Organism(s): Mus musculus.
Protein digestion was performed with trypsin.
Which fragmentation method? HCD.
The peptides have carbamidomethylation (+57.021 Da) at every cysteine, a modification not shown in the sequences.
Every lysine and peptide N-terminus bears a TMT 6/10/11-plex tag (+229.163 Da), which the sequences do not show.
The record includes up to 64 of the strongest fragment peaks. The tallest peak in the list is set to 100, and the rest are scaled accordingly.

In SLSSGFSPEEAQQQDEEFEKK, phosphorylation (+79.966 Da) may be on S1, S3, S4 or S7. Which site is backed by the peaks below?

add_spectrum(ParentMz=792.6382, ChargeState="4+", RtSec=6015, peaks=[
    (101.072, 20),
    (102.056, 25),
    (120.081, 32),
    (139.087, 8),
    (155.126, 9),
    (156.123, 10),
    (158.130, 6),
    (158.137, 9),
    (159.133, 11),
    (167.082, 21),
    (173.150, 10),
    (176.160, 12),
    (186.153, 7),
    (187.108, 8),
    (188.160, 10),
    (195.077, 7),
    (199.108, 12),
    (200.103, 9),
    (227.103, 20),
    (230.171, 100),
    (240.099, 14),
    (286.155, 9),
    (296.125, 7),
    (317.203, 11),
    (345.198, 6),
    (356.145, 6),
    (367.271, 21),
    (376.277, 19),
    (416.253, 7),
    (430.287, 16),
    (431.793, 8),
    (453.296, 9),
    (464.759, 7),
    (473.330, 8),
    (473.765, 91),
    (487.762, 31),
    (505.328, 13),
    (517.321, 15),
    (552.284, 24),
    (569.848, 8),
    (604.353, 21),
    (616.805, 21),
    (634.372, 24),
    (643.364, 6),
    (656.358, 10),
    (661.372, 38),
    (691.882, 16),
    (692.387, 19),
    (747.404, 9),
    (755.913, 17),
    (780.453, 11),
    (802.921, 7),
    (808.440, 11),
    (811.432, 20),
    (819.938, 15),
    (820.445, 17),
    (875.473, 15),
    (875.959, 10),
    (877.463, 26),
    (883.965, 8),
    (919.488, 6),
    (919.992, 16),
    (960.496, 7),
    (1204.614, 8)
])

Site = S7; peptide = SLSSGFS[+79.9663]PEEAQQQDEEFEKK. Evidence: b4 at 604.353, b5 at 661.372 and b6 at 808.440. Fits S7. Does not fit S4. The ions b3 at 517.321, b4 at 604.353 and b5 at 661.372 fit S7 and not S3. b2 at 430.287, b4 at 604.353 and b5 at 661.372: consistent with S7, not with S1.

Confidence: very strong
What each peak is: immonium Q 101.072, immonium E 102.056, immonium F 120.081, whole tag 230.171, b1 317.203, PEE internal 356.145, y2 2+ 367.271, y1 376.277, b2 430.287, y3 2+ 431.793, y4 2+ 505.328, b3 517.321, y5 2+ 569.848, b4 604.353, y6 2+ 634.372, b5-H2O 643.364, b5 661.372, y7 2+ 691.882, y7 2+ iso1 692.387, y8-NH3 2+ 747.404, y8 2+ 755.913, b6 808.440, y9-NH3 2+ 811.432, y9 2+ 819.938, y9 2+ iso1 820.445, b7-H3PO4 877.463, y10 2+ 883.965, y11 2+ 919.488